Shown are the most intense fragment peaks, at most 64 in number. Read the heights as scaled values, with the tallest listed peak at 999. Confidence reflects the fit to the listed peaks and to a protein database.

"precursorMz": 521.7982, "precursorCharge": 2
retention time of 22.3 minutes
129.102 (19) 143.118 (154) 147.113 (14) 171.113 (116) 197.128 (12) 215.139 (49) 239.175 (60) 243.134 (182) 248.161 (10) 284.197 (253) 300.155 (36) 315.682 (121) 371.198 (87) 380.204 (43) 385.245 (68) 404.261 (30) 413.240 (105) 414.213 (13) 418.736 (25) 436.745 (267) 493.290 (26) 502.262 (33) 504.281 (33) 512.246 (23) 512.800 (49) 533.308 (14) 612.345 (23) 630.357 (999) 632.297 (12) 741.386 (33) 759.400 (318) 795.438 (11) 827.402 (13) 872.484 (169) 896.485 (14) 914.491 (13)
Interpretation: GLLEPERTK (confident)
PTMs: none
Monoisotopic mass: 1041.5819 Da
Mass error: -0.0 ppm
Backbone bonds with an ion: 8 of 8
Neutral mass: 1041.582 Da
Fragment annotation: y1 +K (147.113); y2 +T (248.161); y3 +R (404.261); y4 +E (533.308); y5 +P (630.357); y5++ (315.682); y6 +E (759.400); y6++ (380.204); y7 +L (872.484); y7++ (436.745); y8++ +L (493.290); b2 +GL (171.113); b3 +L (284.197); b4 +E (413.240); b7 +PER (795.438); b8 +T (896.485); y1-H2O (129.102); y5-H2O (612.345); y6-H2O (741.386); y6-H2O++ (371.198); a2 (143.118); a4 (385.245); internal-LE-CO (215.139); internal-LE (243.134); internal-EPER (512.246)

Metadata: Sample conditions: run type: standard. Peptides were fragmented with HCD. These are synthetic peptides, not a digest.